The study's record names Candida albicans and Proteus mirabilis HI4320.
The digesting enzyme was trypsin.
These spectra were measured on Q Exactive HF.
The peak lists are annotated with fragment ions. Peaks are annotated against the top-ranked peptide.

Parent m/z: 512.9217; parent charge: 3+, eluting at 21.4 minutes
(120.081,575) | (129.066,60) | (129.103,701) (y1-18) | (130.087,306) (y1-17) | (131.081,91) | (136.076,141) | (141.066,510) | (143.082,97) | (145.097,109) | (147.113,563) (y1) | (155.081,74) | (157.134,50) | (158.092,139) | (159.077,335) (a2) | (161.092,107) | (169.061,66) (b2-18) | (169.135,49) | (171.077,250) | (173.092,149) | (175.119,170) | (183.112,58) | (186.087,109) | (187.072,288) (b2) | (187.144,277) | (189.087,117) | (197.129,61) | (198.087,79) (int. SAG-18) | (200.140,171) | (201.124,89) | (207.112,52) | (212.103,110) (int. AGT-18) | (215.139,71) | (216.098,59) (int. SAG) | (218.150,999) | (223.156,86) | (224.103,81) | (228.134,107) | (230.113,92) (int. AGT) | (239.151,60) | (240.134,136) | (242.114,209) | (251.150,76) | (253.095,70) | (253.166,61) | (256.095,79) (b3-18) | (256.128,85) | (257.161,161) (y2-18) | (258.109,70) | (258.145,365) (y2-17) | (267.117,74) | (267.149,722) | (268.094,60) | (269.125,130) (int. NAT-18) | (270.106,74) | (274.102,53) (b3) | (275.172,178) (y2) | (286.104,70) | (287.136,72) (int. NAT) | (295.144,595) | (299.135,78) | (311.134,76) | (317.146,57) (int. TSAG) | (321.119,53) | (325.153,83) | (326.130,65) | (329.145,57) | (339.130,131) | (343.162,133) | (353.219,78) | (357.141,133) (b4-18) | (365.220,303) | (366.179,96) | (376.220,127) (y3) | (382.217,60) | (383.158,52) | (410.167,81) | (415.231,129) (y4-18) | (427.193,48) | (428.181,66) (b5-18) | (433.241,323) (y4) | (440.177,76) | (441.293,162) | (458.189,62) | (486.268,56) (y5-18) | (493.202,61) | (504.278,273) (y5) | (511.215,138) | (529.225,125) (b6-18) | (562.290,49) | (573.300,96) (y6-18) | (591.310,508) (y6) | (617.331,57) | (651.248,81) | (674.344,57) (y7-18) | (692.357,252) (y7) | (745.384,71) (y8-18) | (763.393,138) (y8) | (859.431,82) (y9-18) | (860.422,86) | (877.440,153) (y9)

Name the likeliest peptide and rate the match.
ADSTATINATSAGTQK [99%]

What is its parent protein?
Outer membrane protein A (ompA, B4EVD6, Proteus mirabilis), residues 130 to 145.

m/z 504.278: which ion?
m/z 504.278, ion y5, the last 5 residues (AGTQK), charge 1+.

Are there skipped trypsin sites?
None were missed.